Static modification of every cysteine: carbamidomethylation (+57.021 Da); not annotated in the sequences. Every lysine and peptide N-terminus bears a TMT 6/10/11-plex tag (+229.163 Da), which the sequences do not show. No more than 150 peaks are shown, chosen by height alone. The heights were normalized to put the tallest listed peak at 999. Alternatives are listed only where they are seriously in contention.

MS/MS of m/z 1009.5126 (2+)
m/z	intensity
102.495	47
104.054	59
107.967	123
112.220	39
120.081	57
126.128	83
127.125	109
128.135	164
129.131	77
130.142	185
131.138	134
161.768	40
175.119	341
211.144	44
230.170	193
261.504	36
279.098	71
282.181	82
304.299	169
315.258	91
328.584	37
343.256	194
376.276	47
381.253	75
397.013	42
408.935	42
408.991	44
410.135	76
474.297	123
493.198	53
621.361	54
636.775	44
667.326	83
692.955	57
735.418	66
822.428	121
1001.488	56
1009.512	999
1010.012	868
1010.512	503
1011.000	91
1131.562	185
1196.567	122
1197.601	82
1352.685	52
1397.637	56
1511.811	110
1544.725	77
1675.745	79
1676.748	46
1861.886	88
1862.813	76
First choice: LMFNSPGFVEFVMDR - 99%
Modified residues: only the fixed ones
Mass error: +5.1 ppm
Share of listed intensity explained: 72%
Cleavages seen: 7 of 14
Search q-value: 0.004
Residues whose order the peaks leave open: P6-E10, F11-D14
Explained peaks:
- 104.05: Imm-M
- 120.08: Imm-F
- 126.13: reporter
- 127.13: reporter
- 128.14: reporter
- 129.13: reporter
- 130.14: reporter
- 131.14: reporter
- 175.12: y1
- 230.17: intact tag
- 315.26: a1
- 343.26: b1
- 474.30: b2
- 621.36: b3
- 667.33: y5
- 735.42: b4
- 822.43: b5
- 1009.51: p++
- 1010.01: p++ 13C
- 1010.51: p++ 13C2
- 1196.57: y10
- 1397.64: y12
- 1544.73: y13
- 1675.75: y14
- 1676.75: y14 13C

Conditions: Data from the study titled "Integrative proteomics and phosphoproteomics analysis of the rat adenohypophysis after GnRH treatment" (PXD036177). Derived from Rattus norvegicus. Proteolysis was carried out with trypsin. Note that the data were acquired on Q Exactive HF with HCD fragmentation.